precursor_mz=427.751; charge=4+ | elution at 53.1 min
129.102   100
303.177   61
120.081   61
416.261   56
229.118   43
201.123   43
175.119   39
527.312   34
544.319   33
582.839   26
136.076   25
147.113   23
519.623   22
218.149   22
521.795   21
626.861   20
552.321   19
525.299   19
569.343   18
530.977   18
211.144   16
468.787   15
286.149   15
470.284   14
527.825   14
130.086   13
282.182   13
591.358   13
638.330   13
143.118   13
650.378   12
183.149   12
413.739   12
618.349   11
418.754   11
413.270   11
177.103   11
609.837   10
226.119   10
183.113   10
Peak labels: 175.119 -> y1 +R, 303.177 -> y2 +Q, 416.261 -> y3 +L, 544.319 -> y4 +Q, 569.343 -> y9++, 626.861 -> y10++ +D, 229.118 -> b2 +VE, 413.739 -> b7++, 470.284 -> b8++ +L, 582.839 -> b10++ +PQ, 286.149 -> y2-NH3, 618.349 -> y10-NH3++, 201.123 -> a2, 183.149 -> internal LP-CO, 211.144 -> internal LP, 226.119 -> internal PQ
Putative IDs:
#1 VEVKDVRLPQQLQR: 99%
Modified residues: none | Elemental formula: C74H130N24O22 | Calculated monoisotopic mass: 1706.9792 Da | From protein: Mechanosensory protein 2 (mec-2, A0A2B4SE63) | Taxon: Stylophora pistillata | Residues the ladder does not order: V1-E2, V3-K4, V6-R7, P9-Q10

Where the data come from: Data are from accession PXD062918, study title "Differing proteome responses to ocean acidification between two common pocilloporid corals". Source species: Stylophora pistillata. Recorded for this sample: material: whole body tissue; treatment: seawater pCO2 ~940 ppm; time: 62 days; medium: seawater at 28 C; method: Q Exactive HF, label-free. Digestion of the proteins employed trypsin. MS/MS fragmentation: HCD.